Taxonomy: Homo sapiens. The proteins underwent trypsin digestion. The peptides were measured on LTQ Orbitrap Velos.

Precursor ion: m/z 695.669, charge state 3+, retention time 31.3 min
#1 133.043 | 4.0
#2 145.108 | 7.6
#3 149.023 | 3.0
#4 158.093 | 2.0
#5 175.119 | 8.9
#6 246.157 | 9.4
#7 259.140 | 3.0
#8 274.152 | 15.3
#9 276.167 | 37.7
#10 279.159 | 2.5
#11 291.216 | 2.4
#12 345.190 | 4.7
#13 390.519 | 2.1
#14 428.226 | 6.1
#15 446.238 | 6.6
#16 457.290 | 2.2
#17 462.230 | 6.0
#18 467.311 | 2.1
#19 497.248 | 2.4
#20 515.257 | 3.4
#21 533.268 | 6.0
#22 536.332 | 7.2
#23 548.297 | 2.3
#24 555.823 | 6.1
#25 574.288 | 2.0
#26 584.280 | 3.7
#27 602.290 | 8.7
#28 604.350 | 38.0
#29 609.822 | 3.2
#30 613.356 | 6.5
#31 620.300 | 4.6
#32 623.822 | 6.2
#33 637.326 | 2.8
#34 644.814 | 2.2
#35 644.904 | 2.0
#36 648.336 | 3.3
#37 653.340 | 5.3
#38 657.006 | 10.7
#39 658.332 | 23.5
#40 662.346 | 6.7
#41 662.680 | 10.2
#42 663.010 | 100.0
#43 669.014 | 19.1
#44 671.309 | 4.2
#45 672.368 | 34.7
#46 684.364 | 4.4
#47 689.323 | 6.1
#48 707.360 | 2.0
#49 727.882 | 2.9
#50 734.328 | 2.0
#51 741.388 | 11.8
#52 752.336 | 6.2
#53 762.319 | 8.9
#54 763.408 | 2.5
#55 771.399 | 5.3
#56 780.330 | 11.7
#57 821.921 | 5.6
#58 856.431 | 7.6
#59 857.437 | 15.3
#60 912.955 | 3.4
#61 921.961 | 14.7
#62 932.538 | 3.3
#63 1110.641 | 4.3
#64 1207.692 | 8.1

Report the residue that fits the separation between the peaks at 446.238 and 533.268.
That is a gap of 87.030, so it matches serine (S) (residue mass 87.032).

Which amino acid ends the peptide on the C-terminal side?
That is arginine (R).

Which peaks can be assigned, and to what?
{"immonium C(cam)": 133.043, "intact tag": 145.108, "y1-NH3+": 158.093, "y1+": 175.119, "a1+": 246.157, "y2-NH3+": 259.140, "b1+": 274.152, "y2+": 276.167, "y5-H2O++": 279.159, "b2+": 345.190, "b3-H2O+": 428.226, "b3+": 446.238, "y4+": 462.230, "PPK[iTRAQ4plex] internal": 467.311, "b4-H2O+": 515.257, "b4+": 533.268, "y9-H3PO4++": 555.823, "b5-H2O+": 602.290, "y10-H3PO4++": 604.350, "b5+": 620.300, "b9++": 623.822, "y10++": 653.340, "b10-H3PO4++": 658.332, "parent-H3PO4+++": 663.010, "y6+": 672.368, "y11-H3PO4++": 684.364, "y12-H3PO4++": 727.882, "y7-H3PO4+": 741.388, "a6+": 752.336, "b6-H2O+": 762.319, "y13-H3PO4++": 771.399, "b6+": 780.330, "y14-H3PO4++": 821.921, "b14-H3PO4++": 856.431, "y15-H3PO4++": 857.437, "y9-H3PO4+": 1110.641, "y10-H3PO4+": 1207.692}

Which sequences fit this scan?
- [iTRAQ4plex]-EATSSC[Carbamidomethyl]PPK[iTRAQ4plex]S[Phospho]PLGETR: very high, 99%

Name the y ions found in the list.
y1, y2, y4, y6 and y10.

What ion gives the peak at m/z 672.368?
What appears at m/z 672.368 is y6+, namely the last 6 residues (PLGETR), charge 1+.

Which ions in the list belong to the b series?
b1, b2, b3, b4, b5, b6 and b9.